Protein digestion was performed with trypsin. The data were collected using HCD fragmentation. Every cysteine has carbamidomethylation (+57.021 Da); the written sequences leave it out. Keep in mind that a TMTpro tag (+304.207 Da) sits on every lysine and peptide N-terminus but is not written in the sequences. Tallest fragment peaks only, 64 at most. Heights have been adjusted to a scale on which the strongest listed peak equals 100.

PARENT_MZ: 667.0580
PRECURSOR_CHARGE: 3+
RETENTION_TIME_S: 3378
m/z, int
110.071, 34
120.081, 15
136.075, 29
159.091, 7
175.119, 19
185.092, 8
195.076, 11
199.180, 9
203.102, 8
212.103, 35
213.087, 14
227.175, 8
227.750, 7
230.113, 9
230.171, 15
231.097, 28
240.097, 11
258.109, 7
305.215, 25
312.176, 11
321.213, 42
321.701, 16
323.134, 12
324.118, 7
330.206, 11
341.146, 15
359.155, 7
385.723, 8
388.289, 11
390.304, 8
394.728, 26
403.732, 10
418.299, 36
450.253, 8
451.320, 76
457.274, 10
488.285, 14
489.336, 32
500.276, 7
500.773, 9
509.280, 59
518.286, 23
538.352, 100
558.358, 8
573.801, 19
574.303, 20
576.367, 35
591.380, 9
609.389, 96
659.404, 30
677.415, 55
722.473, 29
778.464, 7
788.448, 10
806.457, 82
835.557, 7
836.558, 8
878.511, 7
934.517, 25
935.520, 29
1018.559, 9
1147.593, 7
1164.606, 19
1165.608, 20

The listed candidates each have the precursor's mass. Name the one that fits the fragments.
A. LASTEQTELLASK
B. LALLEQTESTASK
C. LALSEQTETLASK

Answer: A (LASTEQTELLASK). Ion matches (b and y): 12 for A, 5 for B and 6 for C.

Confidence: 0.99
Fragment annotation:
538.35	y2
609.39	y3
806.46	b5
451.32	y1
677.42	b4
418.30	b1
212.10	internal-QT-H2O
576.37	b3
489.34	b2
659.40	b4-H2O
722.47	y4
935.52	b6 isotope
231.10	internal-TE
305.22	tag ion
934.52	b6
1165.61	b8 isotope
1164.61	b8
341.15	internal-TEQ-H2O
213.09	internal-TE-H2O
240.10	internal-EQ-H2O
788.45	b5-H2O
199.18	internal-LL-CO
230.11	internal-QT
591.38	y3-H2O
558.36	b3-H2O
203.10	internal-TE-CO
390.30	a1
227.18	internal-LL
778.46	a5
359.16	internal-TEQ
258.11	internal-EQ
835.56	y5